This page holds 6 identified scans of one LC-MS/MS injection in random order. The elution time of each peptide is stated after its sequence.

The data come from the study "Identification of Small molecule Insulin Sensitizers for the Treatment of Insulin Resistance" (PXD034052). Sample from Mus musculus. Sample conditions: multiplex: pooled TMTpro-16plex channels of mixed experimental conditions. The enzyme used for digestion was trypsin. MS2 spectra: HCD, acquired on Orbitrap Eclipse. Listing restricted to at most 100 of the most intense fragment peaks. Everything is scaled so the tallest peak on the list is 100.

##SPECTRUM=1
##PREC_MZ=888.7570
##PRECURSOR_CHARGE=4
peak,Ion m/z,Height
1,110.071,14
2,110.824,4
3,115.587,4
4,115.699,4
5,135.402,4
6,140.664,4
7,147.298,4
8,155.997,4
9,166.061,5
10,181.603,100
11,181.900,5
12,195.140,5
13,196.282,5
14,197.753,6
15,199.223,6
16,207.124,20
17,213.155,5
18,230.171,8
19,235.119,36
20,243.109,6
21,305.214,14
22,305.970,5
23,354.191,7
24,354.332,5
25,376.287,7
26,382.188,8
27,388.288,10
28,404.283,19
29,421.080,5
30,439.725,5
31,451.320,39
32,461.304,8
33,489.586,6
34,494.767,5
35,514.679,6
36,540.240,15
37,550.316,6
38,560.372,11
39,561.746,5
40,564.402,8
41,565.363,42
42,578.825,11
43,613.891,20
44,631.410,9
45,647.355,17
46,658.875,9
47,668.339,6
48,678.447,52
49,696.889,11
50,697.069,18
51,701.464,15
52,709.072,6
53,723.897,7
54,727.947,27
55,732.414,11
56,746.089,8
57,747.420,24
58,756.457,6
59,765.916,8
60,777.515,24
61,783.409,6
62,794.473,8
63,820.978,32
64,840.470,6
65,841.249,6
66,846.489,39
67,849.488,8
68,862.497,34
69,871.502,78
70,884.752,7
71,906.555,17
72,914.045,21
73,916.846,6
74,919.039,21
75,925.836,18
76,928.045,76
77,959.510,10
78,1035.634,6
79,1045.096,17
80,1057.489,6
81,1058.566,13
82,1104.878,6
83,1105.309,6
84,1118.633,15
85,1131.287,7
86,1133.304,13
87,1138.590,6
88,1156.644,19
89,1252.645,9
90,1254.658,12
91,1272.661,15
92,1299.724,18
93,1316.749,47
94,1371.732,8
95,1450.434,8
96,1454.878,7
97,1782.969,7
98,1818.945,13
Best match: [+304.2071]-VGVAYK[+304.2071]LDGETIPHFPANQEVLNK[+304.2071]
Estimated confidence: 99%
Matched peaks: 451.320 is y1, 565.363 is y2, 678.447 is y3, 777.515 is y4, 906.555 is y5, 1316.749 is y9, 658.875 is y9²⁺, 732.414 is y10²⁺, 404.283 is b1, 461.304 is b2, 560.372 is b3, 631.410 is b4, 794.473 is b5, 613.891 is b6²⁺, 1454.878 is b8, 727.947 is b8²⁺, 756.457 is b9²⁺, 820.978 is b10²⁺, 871.502 is b11²⁺, 928.045 is b12²⁺, 1045.096 is b14²⁺, 697.069 is b14³⁺, 1118.633 is b15²⁺, 746.089 is b15³⁺, 925.836 is b20³⁺, 1299.724 is y9-NH3, 723.897 is y10-NH3²⁺, 840.470 is y12-H2O²⁺, 862.497 is b11-H2O²⁺, 919.039 is b12-H2O²⁺, 376.287 is a1, 207.124 is int(PH-CO), 235.119 is int(PH), 243.109 is int(NQ), 382.188 is int(PHF), 540.240 is int(PANQE), 110.071 is immonium H, 305.214 is whole tag
Eluted at 58.0 min

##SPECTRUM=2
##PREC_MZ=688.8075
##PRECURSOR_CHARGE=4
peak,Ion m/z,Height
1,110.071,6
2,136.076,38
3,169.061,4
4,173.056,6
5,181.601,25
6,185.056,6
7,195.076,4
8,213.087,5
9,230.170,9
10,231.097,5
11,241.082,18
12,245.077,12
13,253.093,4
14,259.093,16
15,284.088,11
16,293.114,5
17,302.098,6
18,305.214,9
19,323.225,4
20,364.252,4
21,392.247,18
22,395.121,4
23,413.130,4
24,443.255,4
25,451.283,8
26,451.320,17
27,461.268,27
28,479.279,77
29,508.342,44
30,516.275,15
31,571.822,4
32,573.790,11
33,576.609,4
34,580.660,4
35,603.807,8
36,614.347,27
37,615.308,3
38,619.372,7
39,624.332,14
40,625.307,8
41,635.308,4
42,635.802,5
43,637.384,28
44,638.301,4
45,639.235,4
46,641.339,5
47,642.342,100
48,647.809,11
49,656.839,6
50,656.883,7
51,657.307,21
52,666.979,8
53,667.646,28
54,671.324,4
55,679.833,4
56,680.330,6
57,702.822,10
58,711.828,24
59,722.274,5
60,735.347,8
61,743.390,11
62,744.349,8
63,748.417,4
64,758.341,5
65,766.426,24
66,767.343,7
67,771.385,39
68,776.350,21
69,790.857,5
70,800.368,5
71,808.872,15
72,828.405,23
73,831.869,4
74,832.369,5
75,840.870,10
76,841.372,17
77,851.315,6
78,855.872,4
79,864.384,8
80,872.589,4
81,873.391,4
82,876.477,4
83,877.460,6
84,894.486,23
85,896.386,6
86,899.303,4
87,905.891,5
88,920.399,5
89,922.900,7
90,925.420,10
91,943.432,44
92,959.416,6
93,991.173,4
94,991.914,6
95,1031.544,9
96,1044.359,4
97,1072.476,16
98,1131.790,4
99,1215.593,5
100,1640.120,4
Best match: [+304.2071]-SSYEGDEEEEM[+15.9949]DHQEEGK[+304.2071]
Estimated confidence: 99%
Matched peaks: 451.320 is y1, 508.342 is y2, 637.384 is y3, 766.426 is y4, 894.486 is y5, 1031.544 is y6, 516.275 is y6²⁺, 573.790 is y7²⁺, 711.828 is y9²⁺, 776.350 is y10²⁺, 840.870 is y11²⁺, 392.247 is b1, 479.279 is b2, 642.342 is b3, 771.385 is b4, 828.405 is b5, 943.432 is b6, 1072.476 is b7, 619.372 is y3-H2O, 748.417 is y4-H2O, 876.477 is y5-H2O, 877.460 is y5-NH3, 638.301 is y8-H2O²⁺, 679.833 is y9-CH4SO²⁺, 702.822 is y9-H2O²⁺, 744.349 is y10-CH4SO²⁺, 767.343 is y10-H2O²⁺, 808.872 is y11-CH4SO²⁺, 831.869 is y11-H2O²⁺, 896.386 is y12-H2O²⁺, 461.268 is b2-H2O, 624.332 is b3-H2O, 925.420 is b6-H2O, 364.252 is a1, 451.283 is a2, 614.347 is a3, 743.390 is a4, 173.056 is int(GD), 231.097 is int(EE-CO), 241.082 is int(EE-H2O), 245.077 is int(DE), 253.093 is int(DH), 259.093 is int(EE), 284.088 is int(EGD-H2O), 293.114 is int(YE), 302.098 is int(EGD), 110.071 is immonium H, 136.076 is immonium Y, 305.214 is whole tag, 680.330 is y9-CH4SO²⁺+i, 832.369 is y11-H2O²⁺+i, 841.372 is y11²⁺+i
Eluted at 5.7 min

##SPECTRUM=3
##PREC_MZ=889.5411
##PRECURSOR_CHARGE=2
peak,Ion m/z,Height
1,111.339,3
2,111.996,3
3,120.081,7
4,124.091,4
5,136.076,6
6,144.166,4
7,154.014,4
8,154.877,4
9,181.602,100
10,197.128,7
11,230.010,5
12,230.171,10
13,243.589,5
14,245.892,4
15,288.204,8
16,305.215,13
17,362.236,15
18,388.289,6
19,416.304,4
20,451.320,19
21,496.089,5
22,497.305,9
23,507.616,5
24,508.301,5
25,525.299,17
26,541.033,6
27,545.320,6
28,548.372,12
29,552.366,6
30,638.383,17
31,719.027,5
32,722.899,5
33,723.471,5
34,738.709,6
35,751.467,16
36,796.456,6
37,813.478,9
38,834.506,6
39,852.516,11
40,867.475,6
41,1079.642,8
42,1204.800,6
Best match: [+304.2071]-GYLLTLNFTK[+304.2071]
Estimated confidence: 99%
Matched peaks: 451.320 is y1, 552.366 is y2, 813.478 is y4, 362.236 is b1, 525.299 is b2, 638.383 is b3, 751.467 is b4, 852.516 is b5, 1079.642 is b7, 796.456 is y4-NH3, 834.506 is b5-H2O, 497.305 is a2, 723.471 is a4, 120.081 is immonium F, 136.076 is immonium Y, 305.215 is whole tag
Eluted at 68.7 min

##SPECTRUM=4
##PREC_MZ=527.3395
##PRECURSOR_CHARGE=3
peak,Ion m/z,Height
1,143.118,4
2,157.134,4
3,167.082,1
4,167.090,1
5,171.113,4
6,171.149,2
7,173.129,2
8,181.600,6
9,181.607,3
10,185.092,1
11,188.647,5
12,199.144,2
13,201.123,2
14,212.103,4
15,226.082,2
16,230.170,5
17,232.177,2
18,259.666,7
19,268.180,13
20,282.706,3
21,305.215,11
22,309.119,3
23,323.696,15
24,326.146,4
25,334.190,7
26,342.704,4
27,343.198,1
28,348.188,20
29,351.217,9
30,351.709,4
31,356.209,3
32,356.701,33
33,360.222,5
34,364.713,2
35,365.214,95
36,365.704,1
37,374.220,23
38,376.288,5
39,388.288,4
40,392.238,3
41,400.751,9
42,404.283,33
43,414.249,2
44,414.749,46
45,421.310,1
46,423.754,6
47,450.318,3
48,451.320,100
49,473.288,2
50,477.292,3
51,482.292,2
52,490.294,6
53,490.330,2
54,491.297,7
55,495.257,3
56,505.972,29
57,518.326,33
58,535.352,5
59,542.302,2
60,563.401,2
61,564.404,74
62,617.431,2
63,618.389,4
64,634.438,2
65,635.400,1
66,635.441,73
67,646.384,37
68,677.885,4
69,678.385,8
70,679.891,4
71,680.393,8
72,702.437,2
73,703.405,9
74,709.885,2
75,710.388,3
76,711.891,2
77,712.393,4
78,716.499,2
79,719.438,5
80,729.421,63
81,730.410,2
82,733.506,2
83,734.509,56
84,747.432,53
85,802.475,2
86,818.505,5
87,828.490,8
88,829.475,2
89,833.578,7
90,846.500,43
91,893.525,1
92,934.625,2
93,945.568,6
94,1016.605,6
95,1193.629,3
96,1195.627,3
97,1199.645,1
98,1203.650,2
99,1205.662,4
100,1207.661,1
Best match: [+304.2071]-VNQTVVALK[+304.2071]
Estimated confidence: 99%
Matched peaks: 451.320 is y1, 564.404 is y2, 282.706 is y2²⁺, 635.441 is y3, 734.509 is y4, 833.578 is y5, 934.625 is y6, 404.283 is b1, 518.326 is b2, 646.384 is b3, 747.432 is b4, 846.500 is b5, 945.568 is b6, 1016.605 is b7, 617.431 is y3-H2O, 716.499 is y4-H2O, 729.421 is b4-H2O, 730.410 is b4-NH3, 828.490 is b5-H2O, 829.475 is b5-NH3, 376.288 is a1, 490.330 is a2, 618.389 is a3, 719.438 is a4, 818.505 is a5, 143.118 is int(VA-CO), 171.113 is int(VA), 171.149 is int(VV-CO), 173.129 is int(TV-CO), 199.144 is int(VV), 201.123 is int(TV), 305.215 is whole tag
Eluted at 31.8 min

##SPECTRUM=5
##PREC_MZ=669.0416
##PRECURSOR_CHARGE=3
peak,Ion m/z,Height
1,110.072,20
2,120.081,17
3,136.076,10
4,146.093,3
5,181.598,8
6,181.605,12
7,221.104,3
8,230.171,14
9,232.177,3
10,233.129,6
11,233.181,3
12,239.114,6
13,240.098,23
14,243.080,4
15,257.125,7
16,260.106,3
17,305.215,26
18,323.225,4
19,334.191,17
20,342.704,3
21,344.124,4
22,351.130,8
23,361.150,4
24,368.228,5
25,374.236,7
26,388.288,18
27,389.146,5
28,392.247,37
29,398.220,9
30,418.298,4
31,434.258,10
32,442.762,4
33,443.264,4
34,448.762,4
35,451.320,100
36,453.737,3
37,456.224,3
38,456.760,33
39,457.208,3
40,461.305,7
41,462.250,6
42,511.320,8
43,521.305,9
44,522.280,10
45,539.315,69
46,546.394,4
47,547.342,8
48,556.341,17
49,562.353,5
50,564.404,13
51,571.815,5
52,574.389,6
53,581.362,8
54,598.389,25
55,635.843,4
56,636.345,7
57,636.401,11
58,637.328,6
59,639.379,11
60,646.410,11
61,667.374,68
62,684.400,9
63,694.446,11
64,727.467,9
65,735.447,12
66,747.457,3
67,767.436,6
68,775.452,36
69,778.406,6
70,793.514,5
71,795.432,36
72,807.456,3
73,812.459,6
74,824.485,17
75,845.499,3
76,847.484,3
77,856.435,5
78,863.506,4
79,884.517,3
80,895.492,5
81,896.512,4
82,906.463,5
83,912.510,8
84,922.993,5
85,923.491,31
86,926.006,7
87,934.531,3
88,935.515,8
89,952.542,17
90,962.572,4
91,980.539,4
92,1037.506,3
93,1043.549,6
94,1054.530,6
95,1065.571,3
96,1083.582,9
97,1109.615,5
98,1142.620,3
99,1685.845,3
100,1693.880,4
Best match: [+304.2071]-EIVEHMVQHFK[+304.2071]
Estimated confidence: 90%
Matched peaks: 451.320 is y1, 598.389 is y2, 735.447 is y3, 368.228 is y3²⁺, 863.506 is y4, 962.572 is y5, 434.258 is b1, 547.342 is b2, 646.410 is b3, 775.452 is b4, 912.510 is b5, 456.760 is b5²⁺, 1043.549 is b6, 522.280 is b6²⁺, 1142.620 is b7, 571.815 is b7²⁺, 635.843 is b8²⁺, 581.362 is y2-NH3, 845.499 is y4-H2O, 747.457 is a4, 884.517 is a5, 110.072 is immonium H, 120.081 is immonium F, 305.215 is whole tag
Another precursor seems to contribute: [+304.2071]-LYIVGGSDPYGQK[+304.2071] (3+), giving 636.401 is y3, 694.446 is b3, 793.514 is b4, 896.512 is y5, 1109.615 is b8
Eluted at 40.2 min

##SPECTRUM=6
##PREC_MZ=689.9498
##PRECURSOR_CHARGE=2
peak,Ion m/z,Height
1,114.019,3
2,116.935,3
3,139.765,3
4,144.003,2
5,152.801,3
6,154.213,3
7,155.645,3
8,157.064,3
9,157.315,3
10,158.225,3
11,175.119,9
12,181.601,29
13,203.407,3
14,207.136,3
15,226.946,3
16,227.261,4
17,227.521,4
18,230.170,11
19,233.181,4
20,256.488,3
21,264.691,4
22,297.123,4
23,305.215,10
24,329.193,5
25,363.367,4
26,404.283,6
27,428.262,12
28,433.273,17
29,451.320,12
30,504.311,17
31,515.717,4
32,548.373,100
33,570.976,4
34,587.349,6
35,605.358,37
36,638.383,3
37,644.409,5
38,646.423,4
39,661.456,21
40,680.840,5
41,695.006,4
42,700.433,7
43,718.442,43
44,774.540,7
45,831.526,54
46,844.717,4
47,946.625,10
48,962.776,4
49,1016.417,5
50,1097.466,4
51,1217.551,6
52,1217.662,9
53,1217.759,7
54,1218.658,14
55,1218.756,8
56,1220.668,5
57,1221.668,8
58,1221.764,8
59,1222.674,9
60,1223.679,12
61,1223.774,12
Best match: [+304.2071]-QATILPK[+304.2071]
Estimated confidence: 98%
Matched peaks: 451.320 is y1, 548.373 is y2, 661.456 is y3, 774.540 is y4, 946.625 is y6, 433.273 is b1, 504.311 is b2, 605.358 is b3, 718.442 is b4, 831.526 is b5, 587.349 is b3-H2O, 700.433 is b4-H2O, 305.215 is whole tag
Eluted at 24.4 min